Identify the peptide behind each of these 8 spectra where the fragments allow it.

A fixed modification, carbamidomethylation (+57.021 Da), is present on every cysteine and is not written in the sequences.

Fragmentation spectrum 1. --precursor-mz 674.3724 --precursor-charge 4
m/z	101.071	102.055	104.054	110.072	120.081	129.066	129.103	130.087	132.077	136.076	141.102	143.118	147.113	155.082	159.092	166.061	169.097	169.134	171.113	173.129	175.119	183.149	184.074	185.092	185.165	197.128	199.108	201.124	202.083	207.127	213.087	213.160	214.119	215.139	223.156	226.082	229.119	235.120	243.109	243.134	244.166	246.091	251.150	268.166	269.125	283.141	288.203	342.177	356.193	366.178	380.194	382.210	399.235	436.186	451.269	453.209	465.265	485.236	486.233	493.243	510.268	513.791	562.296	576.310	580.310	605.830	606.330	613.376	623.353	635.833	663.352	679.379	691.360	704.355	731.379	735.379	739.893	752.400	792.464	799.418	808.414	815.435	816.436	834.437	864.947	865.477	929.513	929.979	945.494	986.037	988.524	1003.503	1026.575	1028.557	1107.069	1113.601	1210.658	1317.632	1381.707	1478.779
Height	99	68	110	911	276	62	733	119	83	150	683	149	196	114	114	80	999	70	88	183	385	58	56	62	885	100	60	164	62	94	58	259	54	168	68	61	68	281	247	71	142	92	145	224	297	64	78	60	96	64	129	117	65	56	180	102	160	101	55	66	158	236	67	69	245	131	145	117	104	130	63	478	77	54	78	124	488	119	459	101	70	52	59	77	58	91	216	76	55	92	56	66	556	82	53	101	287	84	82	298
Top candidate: IVPAVNQIELHPGNPSPHLVEYLR with an M+2 precursor
Match confidence: strong, 95%
Close rivals: none
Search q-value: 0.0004; Observed mass: 2693.460 Da (M+2 peak)
Marked peaks: y1 = 175.119, y2 = 288.203, y3 = 451.269, y4 = 580.310, y5 = 679.379, y6 = 792.464, y7 = 929.513, y7++ = 465.265, y8 = 1026.575, y8++ = 513.791, y9 = 1113.601, y10 = 1210.658, y10++ = 605.830, y12 = 1381.707, y12++ = 691.360, y13 = 1478.779, y13++ = 739.893, y14++ = 808.414, y17++ = 986.037, y19++ = 1107.069, b2 = 213.160, y4-H2O = 562.296, y13-NH3++ = 731.379, y14-H2O++ = 799.418, a2 = 185.165, int. PA-CO = 141.102, int. AV-CO = 143.118, int. PG = 155.082, int. PA = 169.097, int. VP-CO = 169.134, int. AV = 171.113, int. PS = 185.092, int. VP = 197.128, int. VE-CO = 201.124, int. VN = 214.119, int. IE-CO = 215.139, int. LH-CO = 223.156, int. VE = 229.119, int. HP = 235.120, int. NQ = 243.109, int. IE = 243.134, int. LH = 251.150, int. VPA = 268.166, int. PGN = 269.125, int. VNQ = 342.177, int. NQI = 356.193, int. PGNP = 366.178, int. ELH = 380.194, int. PAVN = 382.210, int. PGNPS = 453.209, int. NQIE = 485.236, int. PAVNQ = 510.268, int. PHLVE = 576.310, int. PAVNQI = 623.353, immonium Q = 101.071, immonium E = 102.055, immonium H = 110.072, immonium Y = 136.076, y10++ isotope = 606.330

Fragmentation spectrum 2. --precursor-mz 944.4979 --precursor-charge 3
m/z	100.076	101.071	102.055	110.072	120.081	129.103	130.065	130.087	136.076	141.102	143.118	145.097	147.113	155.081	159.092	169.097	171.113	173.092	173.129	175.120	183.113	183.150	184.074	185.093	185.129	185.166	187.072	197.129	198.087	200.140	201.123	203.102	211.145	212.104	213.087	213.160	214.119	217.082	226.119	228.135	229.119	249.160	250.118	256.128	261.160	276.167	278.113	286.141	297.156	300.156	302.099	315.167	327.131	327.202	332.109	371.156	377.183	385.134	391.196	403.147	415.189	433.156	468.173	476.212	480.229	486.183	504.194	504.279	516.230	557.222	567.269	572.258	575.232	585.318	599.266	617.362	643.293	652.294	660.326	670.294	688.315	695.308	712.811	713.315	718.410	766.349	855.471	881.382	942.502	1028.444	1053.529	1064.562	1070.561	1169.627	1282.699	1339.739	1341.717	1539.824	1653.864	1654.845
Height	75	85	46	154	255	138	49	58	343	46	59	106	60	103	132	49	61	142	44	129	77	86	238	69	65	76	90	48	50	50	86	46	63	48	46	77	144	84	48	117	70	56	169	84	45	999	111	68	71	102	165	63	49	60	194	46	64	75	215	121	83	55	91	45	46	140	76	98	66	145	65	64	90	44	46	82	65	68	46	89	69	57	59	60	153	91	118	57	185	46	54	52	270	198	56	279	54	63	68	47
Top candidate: ATTDDALVNYLNSLGLVQSHTLLDTR with an M+1 precursor
Match confidence: strong, 90%
Close rivals: ATTDDALVNYLN(deam)SLGLVQSHTLLDTR [very weak, 5%]
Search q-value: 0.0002; Observed mass: 2830.472 Da (M+1 peak)
Marked peaks (top candidate): y1 = 175.120, y2 = 276.167, y3 = 391.196, y4 = 504.279, y5 = 617.362, y6 = 718.410, y7 = 855.471, y8 = 942.502, y9 = 1070.561, y10 = 1169.627, y10++ = 585.318, y12 = 1339.739, b2 = 173.092, b5 = 504.194, b6 = 575.232, b7 = 688.315, y9-NH3 = 1053.529, b2-H2O = 155.081, b3-H2O = 256.128, b4-H2O = 371.156, b5-H2O = 486.183, b6-H2O = 557.222, a2 = 145.097, int. LG-CO = 143.118, int. LG = 171.113, int. SL-CO = 173.129, int. SL-H2O = 183.113, int. TT-H2O = 185.093, int. AL = 185.129, int. LV-CO = 185.166, int. DA = 187.072, int. LN-CO = 200.140, int. SL = 201.123, int. TT = 203.102, int. LV = 213.160, int. VN = 214.119, int. TD = 217.082, int. LN = 228.135, int. LD = 229.119, int. NY-CO = 250.118, int. NY = 278.113, int. LNS-H2O = 297.156, int. DAL = 300.156, int. DDA = 302.099, int. LNS = 315.167, int. LVN = 327.202, int. TDD = 332.109, int. VNY = 377.183, int. TDDA = 403.147, int. TTDD = 433.156, immonium Q = 101.071, immonium H = 110.072, immonium Y = 136.076

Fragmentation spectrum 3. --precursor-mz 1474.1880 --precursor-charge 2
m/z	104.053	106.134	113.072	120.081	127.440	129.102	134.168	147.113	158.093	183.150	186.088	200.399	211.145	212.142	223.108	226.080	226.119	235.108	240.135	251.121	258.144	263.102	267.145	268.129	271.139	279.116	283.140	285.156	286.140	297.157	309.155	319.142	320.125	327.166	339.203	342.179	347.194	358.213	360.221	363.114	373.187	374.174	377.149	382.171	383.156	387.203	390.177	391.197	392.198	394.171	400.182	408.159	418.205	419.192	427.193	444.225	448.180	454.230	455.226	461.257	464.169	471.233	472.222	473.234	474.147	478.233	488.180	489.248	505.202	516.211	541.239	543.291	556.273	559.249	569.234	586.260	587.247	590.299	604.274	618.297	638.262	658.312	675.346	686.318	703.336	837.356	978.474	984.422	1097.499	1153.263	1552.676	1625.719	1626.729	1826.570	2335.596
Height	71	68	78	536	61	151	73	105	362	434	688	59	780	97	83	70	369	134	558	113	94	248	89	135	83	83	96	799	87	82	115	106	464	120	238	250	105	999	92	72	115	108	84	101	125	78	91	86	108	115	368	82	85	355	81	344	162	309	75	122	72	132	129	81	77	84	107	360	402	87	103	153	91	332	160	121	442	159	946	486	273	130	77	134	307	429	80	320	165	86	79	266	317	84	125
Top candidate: NAVDFGVPLFMEPQTAMLFAQCMAEK with an M+2 precursor
Match confidence: moderate, 70%
Close rivals: NAVDFGVPLFMEPQ(deam)TAMLFAQCMAEK with an M+1 precursor [very weak, 25%]
Observed mass: 2946.361 Da (M+2 peak)
Marked peaks (top candidate): y1 = 147.113, y3 = 347.194, y4 = 478.233, y5 = 638.262, y7 = 837.356, y8 = 984.422, y9 = 1097.499, y14 = 1625.719, b2 = 186.088, b3 = 285.156, b4 = 400.182, b6 = 604.274, b7 = 703.336, y1-H2O = 129.102, y2-H2O = 258.144, b3-H2O = 267.145, b3-NH3 = 268.129, b4-H2O = 382.171, b4-NH3 = 383.156, b6-H2O = 586.260, b6-NH3 = 587.247, b7-NH3 = 686.318, a2 = 158.093, a7 = 675.346, int. AVD = 286.140, int. PQT-H2O = 309.155, int. DFG = 320.125, int. PQT = 327.166, int. PLF = 358.213, int. CMA = 363.114, int. LFM = 392.198, int. FME = 408.159, int. VDFG = 419.192, int. PLFME = 618.297, immonium M = 104.053, immonium F = 120.081, y14 isotope = 1626.729

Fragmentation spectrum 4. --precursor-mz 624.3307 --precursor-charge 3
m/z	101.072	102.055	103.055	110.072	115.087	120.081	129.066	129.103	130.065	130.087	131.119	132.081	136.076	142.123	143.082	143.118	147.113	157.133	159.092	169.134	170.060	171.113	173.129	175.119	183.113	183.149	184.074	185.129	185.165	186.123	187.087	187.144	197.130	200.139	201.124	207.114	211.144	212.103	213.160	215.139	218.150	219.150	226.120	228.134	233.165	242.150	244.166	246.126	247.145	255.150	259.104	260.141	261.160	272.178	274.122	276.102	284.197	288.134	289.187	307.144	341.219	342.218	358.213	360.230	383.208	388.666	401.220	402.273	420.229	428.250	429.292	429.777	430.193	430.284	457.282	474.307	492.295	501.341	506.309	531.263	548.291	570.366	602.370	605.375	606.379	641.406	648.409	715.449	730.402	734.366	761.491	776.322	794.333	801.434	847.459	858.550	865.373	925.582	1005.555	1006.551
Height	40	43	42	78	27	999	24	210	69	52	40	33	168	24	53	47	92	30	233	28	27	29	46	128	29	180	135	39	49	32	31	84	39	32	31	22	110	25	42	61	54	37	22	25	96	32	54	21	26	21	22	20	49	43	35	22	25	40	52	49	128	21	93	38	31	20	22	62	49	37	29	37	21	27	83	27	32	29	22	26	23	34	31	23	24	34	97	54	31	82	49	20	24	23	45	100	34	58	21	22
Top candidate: GKEDYNSAFPLFVLAAK with an M+1 precursor
Match confidence: very strong, 99%
Close rivals: none
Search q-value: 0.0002; Observed mass: 1869.970 Da (M+1 peak)
Marked peaks: y1 = 147.113, y2 = 218.150, y3 = 289.187, y4 = 402.273, y5 = 501.341, y6 = 648.409, y7 = 761.491, y8 = 858.550, y8++ = 429.777, b2 = 186.123, b4 = 430.193, b7 = 794.333, b8 = 865.373, y1-H2O = 129.103, y1-NH3 = 130.087, y2-H2O = 200.139, y2-NH3 = 201.124, b7-H2O = 776.322, b7-H2O++ = 388.666, int. VLA = 284.197, int. FPL = 358.213, int. LFV = 360.230, int. PLFV = 457.282, int. PLFVL = 570.366, int. PLFVLA = 641.406, immonium E = 102.055, immonium F = 120.081, immonium Y = 136.076

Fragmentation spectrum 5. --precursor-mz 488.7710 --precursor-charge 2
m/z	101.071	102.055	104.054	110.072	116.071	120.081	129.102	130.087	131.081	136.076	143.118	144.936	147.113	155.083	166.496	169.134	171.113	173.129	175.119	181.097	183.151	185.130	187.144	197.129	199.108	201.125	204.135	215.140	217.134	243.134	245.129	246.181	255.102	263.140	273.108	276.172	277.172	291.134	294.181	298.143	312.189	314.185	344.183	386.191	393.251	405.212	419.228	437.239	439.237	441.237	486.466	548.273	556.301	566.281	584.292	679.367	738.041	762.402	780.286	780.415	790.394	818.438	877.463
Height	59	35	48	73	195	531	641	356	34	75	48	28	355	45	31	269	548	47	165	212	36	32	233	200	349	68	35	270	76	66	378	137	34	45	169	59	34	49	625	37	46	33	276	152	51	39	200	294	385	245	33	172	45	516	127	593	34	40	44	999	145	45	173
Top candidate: VPTLEE(me)FK
Match confidence: strong, 90%
Close rivals: none
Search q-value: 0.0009; Observed mass: 975.527 Da
Marked peaks: y1 = 147.113, y2 = 294.181, y3 = 437.239, y4 = 566.281, y5 = 679.367, y6 = 780.415, y7 = 877.463, y7++ = 439.237, b2 = 197.129, y1-H2O = 129.102, y1-NH3 = 130.087, y2-H2O = 276.172, y3-H2O = 419.228, y4-H2O = 548.273, y6-H2O = 762.402, b4-H2O = 393.251, a2 = 169.134, int. PT-CO = 171.113, int. PT-H2O = 181.097, int. TL-CO = 187.144, int. PT = 199.108, int. TL = 215.140, int. LE = 243.134, int. E(me)F-CO = 263.140, int. EE(me) = 273.108, int. E(me)F = 291.134, int. PTL = 312.189, int. TLE = 344.183, int. LEE(me) = 386.191, int. PTLE = 441.237, int. PTLEE(me) = 584.292, immonium E = 102.055, immonium F = 120.081

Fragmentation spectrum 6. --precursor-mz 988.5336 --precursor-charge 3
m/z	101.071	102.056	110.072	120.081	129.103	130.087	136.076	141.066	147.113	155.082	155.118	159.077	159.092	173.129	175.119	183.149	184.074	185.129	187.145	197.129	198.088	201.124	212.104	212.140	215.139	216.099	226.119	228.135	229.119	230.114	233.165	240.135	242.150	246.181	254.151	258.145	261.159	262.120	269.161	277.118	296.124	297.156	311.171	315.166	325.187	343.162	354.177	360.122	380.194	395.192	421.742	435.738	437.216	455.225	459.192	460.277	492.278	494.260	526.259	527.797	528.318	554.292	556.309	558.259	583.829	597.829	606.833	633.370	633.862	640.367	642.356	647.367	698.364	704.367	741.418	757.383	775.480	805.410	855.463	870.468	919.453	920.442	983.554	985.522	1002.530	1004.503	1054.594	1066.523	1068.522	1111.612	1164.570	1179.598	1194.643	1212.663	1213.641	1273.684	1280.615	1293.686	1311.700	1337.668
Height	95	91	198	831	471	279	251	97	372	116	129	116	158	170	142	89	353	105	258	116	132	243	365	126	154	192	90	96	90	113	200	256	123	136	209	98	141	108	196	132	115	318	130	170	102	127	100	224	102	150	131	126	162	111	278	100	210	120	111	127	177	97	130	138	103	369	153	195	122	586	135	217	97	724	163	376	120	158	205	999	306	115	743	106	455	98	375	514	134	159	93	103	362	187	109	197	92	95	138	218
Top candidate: KGQTINDIIAGTVGGTVGTIFNTPM(ox)DVVK with an M+1 precursor
Match confidence: very strong, 98%
Close rivals: none
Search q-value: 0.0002; Observed mass: 2962.579 Da (M+1 peak)
Marked peaks: y1 = 147.113, y2 = 246.181, y3++ = 173.129, y4 = 460.277, y6 = 704.367, y7 = 805.410, y8 = 919.453, y9 = 1066.523, y10 = 1179.598, y12 = 1337.668, b5 = 528.318, b6 = 642.356, b7 = 757.383, b8 = 870.468, b8++ = 435.738, b9 = 983.554, b9++ = 492.278, b10 = 1054.594, b10++ = 527.797, b11 = 1111.612, b11++ = 556.309, b12 = 1212.663, b12++ = 606.833, y1-H2O = 129.103, y1-NH3 = 130.087, y6-CH4SO = 640.367, y7-CH4SO = 741.418, y8-CH4SO = 855.463, y9-CH4SO = 1002.530, y12-CH4SO = 1273.684, b3-NH3 = 297.156, b12-H2O = 1194.643, b12-H2O++ = 597.829, b13-H2O++ = 647.367, int. GT-H2O = 141.066, int. GT = 159.077, int. IA = 185.129, int. TI-CO = 187.145, int. TI-H2O = 197.129, int. NT-H2O = 198.088, int. TV = 201.124, int. QT-H2O = 212.104, int. TI = 215.139, int. NT = 216.099, int. IN = 228.135, int. DI = 229.119, int. QT = 230.114, int. IF-CO = 233.165, int. GTV-H2O = 240.135, int. IAG = 242.150, int. GTV = 258.145, int. IF = 261.159, int. FN = 262.120, int. GTVG = 315.166, int. IND = 343.162, int. PM(ox)D = 360.122, int. PM(ox)DV = 459.192, int. PM(ox)DVV = 558.259, immonium Q = 101.071, immonium F = 120.081

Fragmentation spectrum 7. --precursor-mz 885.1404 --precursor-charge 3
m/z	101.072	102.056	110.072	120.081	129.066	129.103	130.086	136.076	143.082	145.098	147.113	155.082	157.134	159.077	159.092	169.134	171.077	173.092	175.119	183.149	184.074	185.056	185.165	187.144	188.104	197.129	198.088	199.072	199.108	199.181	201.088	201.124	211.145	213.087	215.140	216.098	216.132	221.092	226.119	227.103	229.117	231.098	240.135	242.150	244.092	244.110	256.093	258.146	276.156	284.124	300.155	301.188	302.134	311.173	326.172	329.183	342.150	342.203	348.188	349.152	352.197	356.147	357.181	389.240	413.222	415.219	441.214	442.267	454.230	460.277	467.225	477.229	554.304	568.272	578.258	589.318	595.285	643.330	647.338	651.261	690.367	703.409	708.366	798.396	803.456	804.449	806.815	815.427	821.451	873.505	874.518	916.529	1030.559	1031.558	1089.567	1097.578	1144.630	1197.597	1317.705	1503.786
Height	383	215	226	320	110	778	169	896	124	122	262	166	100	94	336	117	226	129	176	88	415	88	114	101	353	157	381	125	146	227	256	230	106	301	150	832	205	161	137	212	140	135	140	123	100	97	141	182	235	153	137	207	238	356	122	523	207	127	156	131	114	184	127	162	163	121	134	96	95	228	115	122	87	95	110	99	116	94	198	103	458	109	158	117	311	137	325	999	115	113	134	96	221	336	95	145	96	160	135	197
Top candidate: NTLIQDLTHIWSSISKPAGLENSK with an M+1 precursor
Match confidence: strong, 90%
Close rivals: none
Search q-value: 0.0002; Observed mass: 2652.399 Da (M+1 peak)
Marked peaks: y1 = 147.113, y3 = 348.188, y4 = 477.229, y6 = 647.338, y8 = 815.427, y10 = 1030.559, y13 = 1317.705, y14 = 1503.786, b2 = 216.098, b3 = 329.183, b4 = 442.267, y1-H2O = 129.103, y1-NH3 = 130.086, y2-H2O = 216.132, y8-NH3 = 798.396, b2-H2O = 198.088, b2-NH3 = 199.072, b3-H2O = 311.173, a2 = 188.104, a3 = 301.188, int. PAG = 226.119, int. AGL = 242.150, int. GLE = 300.155, int. LTH = 352.197, int. DLTH = 467.225, immonium Q = 101.072, immonium E = 102.056, immonium H = 110.072, immonium W = 159.092, y10 isotope = 1031.558

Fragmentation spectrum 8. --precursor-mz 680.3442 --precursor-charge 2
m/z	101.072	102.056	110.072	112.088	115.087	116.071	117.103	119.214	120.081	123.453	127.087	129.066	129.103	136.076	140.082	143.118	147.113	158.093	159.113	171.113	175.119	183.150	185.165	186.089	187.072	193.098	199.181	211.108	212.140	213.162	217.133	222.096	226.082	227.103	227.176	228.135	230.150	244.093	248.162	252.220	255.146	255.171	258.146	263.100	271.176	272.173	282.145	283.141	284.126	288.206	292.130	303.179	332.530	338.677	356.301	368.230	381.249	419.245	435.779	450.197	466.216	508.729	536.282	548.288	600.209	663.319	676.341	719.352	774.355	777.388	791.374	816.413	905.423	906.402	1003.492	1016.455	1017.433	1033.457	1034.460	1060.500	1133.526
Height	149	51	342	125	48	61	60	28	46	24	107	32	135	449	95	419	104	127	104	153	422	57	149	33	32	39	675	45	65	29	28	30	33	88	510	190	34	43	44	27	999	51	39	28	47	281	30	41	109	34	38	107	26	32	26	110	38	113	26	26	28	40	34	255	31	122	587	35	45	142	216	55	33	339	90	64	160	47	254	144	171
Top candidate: LLVQN(deam)QDEMIR
Match confidence: very strong, 98%
Close rivals: none
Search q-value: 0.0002; Observed mass: 1358.674 Da
Marked peaks: y1 = 175.119, y2 = 288.206, y3 = 419.245, y4 = 548.288, y5 = 663.319, y6 = 791.374, y7 = 906.402, y8 = 1034.460, y9 = 1133.526, b2 = 227.176, y1-NH3 = 158.093, y2-NH3 = 271.176, y6-NH3 = 774.355, y8-H2O = 1016.455, y8-NH3 = 1017.433, y8-H2O++ = 508.729, a2 = 199.181, immonium Q = 101.072, immonium E = 102.056, immonium R-NH3 = 112.088

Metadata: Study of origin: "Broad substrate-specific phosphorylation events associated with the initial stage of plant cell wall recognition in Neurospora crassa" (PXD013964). Species: Neurospora crassa. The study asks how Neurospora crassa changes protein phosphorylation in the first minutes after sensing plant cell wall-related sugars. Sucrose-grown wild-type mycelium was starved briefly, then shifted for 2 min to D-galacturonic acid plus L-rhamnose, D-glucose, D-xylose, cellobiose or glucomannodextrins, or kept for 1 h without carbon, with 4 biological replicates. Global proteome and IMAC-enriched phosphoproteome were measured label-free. Sample conditions: strain: FGSC 2489; genotype: wild type; medium: Vogel's salts, pre-grown on 2% sucrose; treatment: D-galacturonic acid + L-rhamnose; dose: 1 mM each; time: 2 minute. Proteolysis was carried out with trypsin. Acquisition instrument: Q Exactive.